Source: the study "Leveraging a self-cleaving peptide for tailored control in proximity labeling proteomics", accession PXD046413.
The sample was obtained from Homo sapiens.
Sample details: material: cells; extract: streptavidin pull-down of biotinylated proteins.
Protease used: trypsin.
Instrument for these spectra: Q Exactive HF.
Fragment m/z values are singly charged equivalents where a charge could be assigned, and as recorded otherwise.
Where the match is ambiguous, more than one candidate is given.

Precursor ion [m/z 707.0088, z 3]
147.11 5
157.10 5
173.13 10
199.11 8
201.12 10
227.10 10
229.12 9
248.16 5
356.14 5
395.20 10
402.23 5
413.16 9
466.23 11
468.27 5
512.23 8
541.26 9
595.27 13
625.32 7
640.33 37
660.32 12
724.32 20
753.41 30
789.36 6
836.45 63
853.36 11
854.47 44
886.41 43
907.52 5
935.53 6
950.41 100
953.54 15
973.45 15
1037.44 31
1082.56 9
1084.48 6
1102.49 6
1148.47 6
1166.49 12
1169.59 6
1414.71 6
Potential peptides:
- KPDAEVLTVESPEEEAM[+15.9949]TK	0.99
Modified residues: oxidation on M17
Formula: C89H147N21O36S
Error: +0.3 ppm
Share of listed intensity explained: 97%
Bonds covered: 14 of 18
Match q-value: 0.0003
Taxon: Homo sapiens
Precursor neutral mass: 2118.005 Da
Annotated peaks:
147.11 5 y1
157.10 5 unknown
173.13 10 int TV-CO
199.11 8 int PE-CO
201.12 10 int TV
227.10 10 int PE
229.12 9 int EV
248.16 5 y2
356.14 5 int PEE
395.20 10 y3
402.23 5 y4-CH4SO
413.16 9 int PDAE
466.23 11 y4
468.27 5 b9-H2O++
512.23 8 int PDAEV
541.26 9 b5
595.27 13 y5
625.32 7 b12-NH3++
640.33 37 b6
660.32 12 y6-CH4SO
724.32 20 y6
753.41 30 b7
789.36 6 y7-CH4SO
836.45 63 b8-H2O
853.36 11 y7
854.47 44 b8
886.41 43 y8-CH4SO
907.52 5 unknown
935.53 6 b9-H2O
950.41 100 y8
953.54 15 b9
973.45 15 y9-CH4SO
1037.44 31 y9
1082.56 9 b10
1084.48 6 unknown
1102.49 6 y10-CH4SO
1148.47 6 y10-H2O
1166.49 12 y10
1169.59 6 b11
1414.71 6 unknown